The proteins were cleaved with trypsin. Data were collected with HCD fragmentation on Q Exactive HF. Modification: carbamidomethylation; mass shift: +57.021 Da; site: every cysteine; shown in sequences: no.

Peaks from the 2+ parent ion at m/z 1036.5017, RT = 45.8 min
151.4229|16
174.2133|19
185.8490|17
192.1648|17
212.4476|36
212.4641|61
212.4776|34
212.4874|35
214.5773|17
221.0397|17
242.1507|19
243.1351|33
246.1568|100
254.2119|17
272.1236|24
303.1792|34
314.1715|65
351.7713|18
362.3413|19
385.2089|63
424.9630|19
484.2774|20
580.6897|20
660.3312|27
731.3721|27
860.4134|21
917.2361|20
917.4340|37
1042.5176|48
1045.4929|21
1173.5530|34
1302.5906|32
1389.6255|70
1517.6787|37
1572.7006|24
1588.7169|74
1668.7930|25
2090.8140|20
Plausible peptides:
1) LEAAVAQSEQQGEAALS(fo)DAR	fairly high
Elemental formula: C84H138N26O35
Theoretical neutral mass: 2070.9818 Da
Share of listed intensity explained: 57%
Peak identities:
246.1568,y2 +AR
660.3312,y6
731.3721,y7 +A
860.4134,y8 +E
917.4340,y9 +G
1045.4929,y10 +Q
1173.5530,y11 +Q
1302.5906,y12 +E
1389.6255,y13 +S
1517.6787,y14 +Q
1588.7169,y15 +A
243.1351,b2 +LE
314.1715,b3 +A
385.2089,b4 +A
484.2774,b5 +V
242.1507,internal-AAV
272.1236,internal-EAA